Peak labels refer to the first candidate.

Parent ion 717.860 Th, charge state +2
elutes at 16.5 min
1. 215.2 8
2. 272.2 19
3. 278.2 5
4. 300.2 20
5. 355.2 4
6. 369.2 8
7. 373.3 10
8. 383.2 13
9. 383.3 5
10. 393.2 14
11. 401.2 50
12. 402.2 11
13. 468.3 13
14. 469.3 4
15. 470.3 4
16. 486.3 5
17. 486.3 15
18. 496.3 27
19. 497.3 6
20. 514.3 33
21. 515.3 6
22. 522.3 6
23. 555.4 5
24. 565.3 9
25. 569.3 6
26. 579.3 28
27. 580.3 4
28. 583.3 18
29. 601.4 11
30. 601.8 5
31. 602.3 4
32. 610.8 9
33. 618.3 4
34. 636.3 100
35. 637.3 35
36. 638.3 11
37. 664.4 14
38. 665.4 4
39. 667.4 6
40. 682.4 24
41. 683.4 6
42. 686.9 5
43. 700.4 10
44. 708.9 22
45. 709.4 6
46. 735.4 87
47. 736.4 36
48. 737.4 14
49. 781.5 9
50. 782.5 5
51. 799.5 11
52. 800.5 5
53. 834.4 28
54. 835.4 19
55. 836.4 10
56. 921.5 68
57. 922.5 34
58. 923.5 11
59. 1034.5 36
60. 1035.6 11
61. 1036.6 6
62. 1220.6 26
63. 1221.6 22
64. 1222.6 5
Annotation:
278.2 → y2 +MK
393.2 → y3 +D
522.3 → y4 +E
579.3 → y5 +G
636.3 → y6 +G
735.4 → y7 +V
834.4 → y8 +V
921.5 → y9 +S
1034.5 → y10 +L
1220.6 → y12 +GE
610.8 → y12++
667.4 → y13++ +I
215.2 → b2 +TI
272.2 → b3 +G
401.2 → b4 +E
514.3 → b5 +L
601.4 → b6 +S
700.4 → b7 +V
799.5 → b8 +V
618.3 → y6-H2O
601.8 → y12-H2O++
383.2 → b4-H2O
496.3 → b5-H2O
583.3 → b6-H2O
682.4 → b7-H2O
781.5 → b8-H2O
373.3 → a4
486.3 → a5
708.9 → prec-H2O++
402.2 → b4 iso1
515.3 → b5 iso1
580.3 → y5 iso1
637.3 → y6 iso1
736.4 → y7 iso1
800.5 → b8 iso1
835.4 → y8 iso1
922.5 → y9 iso1
1035.6 → y10 iso1
1221.6 → y12 iso1
Hits:
#1 TIGELSVVGGEDMK (confidence 99%)
Modifications: none
Share of listed intensity explained: 82%
Neutral mass: 1433.705 Da
Stretches of unproven order: M13-K14

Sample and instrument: This sample is of Saccharomyces cerevisiae origin. Recorded for this sample: strain: BY4741; material: isolated vacuoles; genotype: vps35 deletion; time: stationary phase. The protease here was trypsin. Fragment tolerance: 0.5 m/z.